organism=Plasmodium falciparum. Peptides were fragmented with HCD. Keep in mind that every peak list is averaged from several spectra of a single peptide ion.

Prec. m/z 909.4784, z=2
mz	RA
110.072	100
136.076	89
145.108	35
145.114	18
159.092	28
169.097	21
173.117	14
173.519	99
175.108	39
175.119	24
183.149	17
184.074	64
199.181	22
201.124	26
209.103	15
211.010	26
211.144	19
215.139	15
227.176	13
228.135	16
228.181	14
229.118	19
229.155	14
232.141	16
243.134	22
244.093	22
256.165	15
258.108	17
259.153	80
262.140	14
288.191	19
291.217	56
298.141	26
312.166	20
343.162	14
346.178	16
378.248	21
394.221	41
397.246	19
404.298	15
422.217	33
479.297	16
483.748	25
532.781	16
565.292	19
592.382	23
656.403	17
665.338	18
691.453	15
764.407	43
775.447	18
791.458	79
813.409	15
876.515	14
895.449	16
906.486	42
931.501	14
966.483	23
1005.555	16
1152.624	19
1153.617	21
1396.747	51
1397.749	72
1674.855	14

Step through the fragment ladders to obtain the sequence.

Given a precursor m/z of 909.4784 and a charge of 2+, the neutral mass equals 1816.942 Da.

Reading the y ions from the C-terminus, with water plus a proton (19.018) as the start:
y1 175.119: +156.101 = R
y2 232.141: +57.022 = G
y4 565.292: +333.151 = possibly F + W
y6 791.458: +226.166 = possibly L/I + L/I
y7 906.486: +115.028 = D
y8 1005.555: +99.069 = V
y9 1152.624: +147.069 = F
y11 1396.747: +244.123 = possibly F + P, or L/I + M
Step from the final y ion to the whole peptide (MH+): 421.20 = possibly N + Y, after taking off the terminal +144.10

For the b series, read from the N-terminus and start from a proton (1.007):
b1 259.153: +258.146 = N with the terminal +144.10
b2 422.217: +163.064 = Y
b? 813.409: +391.192 = an unread stretch

Together the steps give (itraq4)-NY[244.123]FVD[226.166][333.151]GR, with each open stretch written as its mass.

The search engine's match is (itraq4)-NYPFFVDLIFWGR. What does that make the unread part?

- PF: calculated 244.121, observed 244.123
- LI: calculated 226.168, observed 226.166
- FW: calculated 333.148, observed 333.151
The whole peptide comes to 1816.942 Da, against 1816.942 measured.

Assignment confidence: near certain, 99%
Peak labels:
| m/z | ion |
|---|---|
| 175.119 | y1 +R |
| 232.141 | y2 +G |
| 565.292 | y4 +FW |
| 791.458 | y6 +LI |
| 906.486 | y7 +D |
| 1005.555 | y8 +V |
| 1152.624 | y9 +F |
| 1396.747 | y11 +PF |
| 259.153 | b1 +(itraq4)-N |
| 422.217 | b2 +Y |
| 813.409 | b5 +PFF |
| 895.449 | b6-17 |
| 394.221 | a2 |
| 136.076 | imm(Y) |
| 159.092 | imm(W) |
| 145.108 | tag ion |
| 1153.617 | y9 M+1 |
| 1397.749 | y11 M+1 |